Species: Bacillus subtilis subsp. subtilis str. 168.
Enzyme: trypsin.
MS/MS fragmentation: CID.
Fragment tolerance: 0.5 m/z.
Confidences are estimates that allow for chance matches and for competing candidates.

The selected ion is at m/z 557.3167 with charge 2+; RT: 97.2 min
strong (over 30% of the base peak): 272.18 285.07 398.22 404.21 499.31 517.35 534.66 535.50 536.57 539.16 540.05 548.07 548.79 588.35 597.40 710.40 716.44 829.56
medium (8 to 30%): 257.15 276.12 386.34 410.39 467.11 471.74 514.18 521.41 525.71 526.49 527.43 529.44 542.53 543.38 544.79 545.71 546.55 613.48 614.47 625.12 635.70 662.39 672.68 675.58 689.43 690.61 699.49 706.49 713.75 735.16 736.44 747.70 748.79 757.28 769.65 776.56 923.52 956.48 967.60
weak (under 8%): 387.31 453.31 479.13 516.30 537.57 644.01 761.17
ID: [Carbamyl]-GAIIQAIQEK (prob. 0.90)
PTMs: carbamylation on the N-terminus
Theoretical neutral mass: 1112.6190 Da
Matched intensity: 41%
Backbone bonds with an ion: 7 of 9
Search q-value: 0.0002
Protein match: Nitrite reductase [NAD(P)H] (nasD, P42435)
Protein positions: 426-435
Protein's organism: Bacillus subtilis
Peak identities: a3 = 257.15; y2 = 276.12; b3 = 285.07; b4 = 398.22; y3 = 404.21; y4 = 517.35; prec-18^2 = 548.07; y5 = 588.35; b6 = 597.40; b7 = 710.40; y6 = 716.44; y7 = 829.56; b9 = 967.60